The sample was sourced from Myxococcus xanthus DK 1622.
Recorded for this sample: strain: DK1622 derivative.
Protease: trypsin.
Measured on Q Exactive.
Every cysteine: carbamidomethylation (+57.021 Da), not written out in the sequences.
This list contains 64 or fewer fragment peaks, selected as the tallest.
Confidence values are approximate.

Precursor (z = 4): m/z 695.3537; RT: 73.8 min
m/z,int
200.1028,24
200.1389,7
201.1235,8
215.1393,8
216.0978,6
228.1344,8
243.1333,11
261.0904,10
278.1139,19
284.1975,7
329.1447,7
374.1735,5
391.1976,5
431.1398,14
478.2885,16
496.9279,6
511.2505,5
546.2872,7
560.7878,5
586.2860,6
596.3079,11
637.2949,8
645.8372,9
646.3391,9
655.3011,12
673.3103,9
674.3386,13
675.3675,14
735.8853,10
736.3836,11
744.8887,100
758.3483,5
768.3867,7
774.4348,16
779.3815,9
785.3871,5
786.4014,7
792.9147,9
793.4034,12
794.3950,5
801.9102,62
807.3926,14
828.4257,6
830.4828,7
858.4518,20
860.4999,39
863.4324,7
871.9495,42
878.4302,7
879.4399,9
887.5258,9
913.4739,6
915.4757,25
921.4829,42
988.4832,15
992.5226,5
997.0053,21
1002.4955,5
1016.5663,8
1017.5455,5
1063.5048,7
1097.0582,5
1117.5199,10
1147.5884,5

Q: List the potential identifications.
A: AQESGLSIYNINPTVAYQVHDRFR
Certainty: 99%

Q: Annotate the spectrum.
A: b2 200.1028; int NI-CO 200.1389; int LS 201.1235; int NI 228.1344; int YN 278.1139; b3 329.1447; int IYN 391.1976; y3 478.2885; y12^3 496.9279; y8^2 560.7878; b6 586.2860; y9^2 596.3079; y10^2 645.8372; y10^2+i 646.3391; b7-H2O 655.3011; b7 673.3103; y12-H2O^2 735.8853; y12-NH3^2 736.3836; y12^2 744.8887; b8-H2O 768.3867; b8 786.4014; y13-H2O^2 792.9147; y13-NH3^2 793.4034; y13^2 801.9102; y14^2 858.4518; y15^2 915.4757; y16-NH3^2 988.4832; y16^2 997.0053; b10 1063.5048; y18^2 1097.0582

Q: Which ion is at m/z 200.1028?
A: m/z 200.1028 is labelled b2, which refers to the first 2 residues (AQ), charge 1+.